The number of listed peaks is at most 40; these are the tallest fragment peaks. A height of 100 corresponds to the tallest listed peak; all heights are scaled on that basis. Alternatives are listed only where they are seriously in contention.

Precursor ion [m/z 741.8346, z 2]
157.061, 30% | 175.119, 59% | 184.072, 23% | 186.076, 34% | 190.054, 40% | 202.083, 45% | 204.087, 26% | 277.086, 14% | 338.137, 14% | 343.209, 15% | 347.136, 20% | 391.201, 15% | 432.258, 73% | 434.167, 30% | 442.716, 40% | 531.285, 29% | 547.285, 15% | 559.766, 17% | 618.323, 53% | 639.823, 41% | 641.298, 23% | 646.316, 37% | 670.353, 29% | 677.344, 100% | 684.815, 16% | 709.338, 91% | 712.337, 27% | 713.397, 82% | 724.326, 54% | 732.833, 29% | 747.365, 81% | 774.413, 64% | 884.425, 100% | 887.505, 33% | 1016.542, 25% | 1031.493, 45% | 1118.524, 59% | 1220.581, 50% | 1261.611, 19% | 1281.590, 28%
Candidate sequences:
  (cam)-GSYSFHEADGSIR (85%)
  something unlisted (15%)
Chemical formula: C63H91N19O23
Precursor error: +0.8 ppm
Bond coverage: 10 of 12
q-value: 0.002
Measured neutral mass: 1481.655 Da
Stretches of unproven order: G10-I12
Peaks accounted for:
175.119 → y1
184.072 → b2-H2O
202.083 → b2
338.137 → SYS internal
347.136 → b3-H2O
432.258 → y4
434.167 → b4-H2O
442.716 → y8++
547.285 → y5
559.766 → y10++
618.323 → y6
641.298 → y11++
684.815 → y12++
732.833 → p-H2O++
747.365 → y7
884.425 → y8
1031.493 → y9
1118.524 → y10
1281.590 → y11

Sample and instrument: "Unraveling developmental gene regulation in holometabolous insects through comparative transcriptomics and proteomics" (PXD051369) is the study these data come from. Species of origin: Bombyx mori. Recorded for this sample: material: whole animal; time: pupa, day 3 post-pupation; stage: pupa. Digested with trypsin. Mass spectrometer Orbitrap Exploris 480, fragmentation HCD.